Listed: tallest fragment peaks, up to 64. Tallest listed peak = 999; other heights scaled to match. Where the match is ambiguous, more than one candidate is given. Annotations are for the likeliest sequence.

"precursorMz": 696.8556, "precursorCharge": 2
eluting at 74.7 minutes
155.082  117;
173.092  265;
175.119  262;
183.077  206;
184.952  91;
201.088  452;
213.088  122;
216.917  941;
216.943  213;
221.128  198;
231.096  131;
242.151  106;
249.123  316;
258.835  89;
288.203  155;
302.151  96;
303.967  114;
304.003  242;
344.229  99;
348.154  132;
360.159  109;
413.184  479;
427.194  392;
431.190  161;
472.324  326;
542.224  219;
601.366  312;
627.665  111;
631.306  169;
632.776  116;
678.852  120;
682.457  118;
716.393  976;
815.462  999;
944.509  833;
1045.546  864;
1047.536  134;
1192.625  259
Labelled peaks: [(175.119, "y1 +R"), (288.203, "y2 +I"), (472.324, "y4 +AL"), (601.366, "y5 +E"), (716.393, "y6 +D"), (815.462, "y7 +V"), (944.509, "y8 +E"), (1045.546, "y9 +T"), (1192.625, "y10 +F"), (201.088, "b2 +EA"), (348.154, "b3 +F"), (183.077, "b2-H2O"), (431.190, "b4-H2O"), (173.092, "a2"), (213.088, "internal-TE-H2O"), (221.128, "internal-FT-CO"), (231.096, "internal-TE"), (249.123, "internal-FT")]
Potential peptides:
#1 EAFTEVDEALIR | confident
PTMs: none
Elemental formula: C61H97N15O22
Theoretical neutral mass: 1391.6933 Da
Matched intensity: 63%
From protein: Neural cell adhesion molecule L1 (nrcama, A0A8M2BC02)
Protein positions: 1041-1052
Species: Danio rerio
Observed mass: 1391.697 Da

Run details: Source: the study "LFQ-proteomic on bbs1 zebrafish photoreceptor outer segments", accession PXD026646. The sample was obtained from Danio rerio. Sample details: material: photoreceptor outer segments (retina); genotype: bbs1 knockout; time: adult, 5 months; extract: sucrose gradient enriched outer segments. Proteins were cut into peptides with trypsin. Fragmentation by HCD; spectra measured on Q Exactive HF.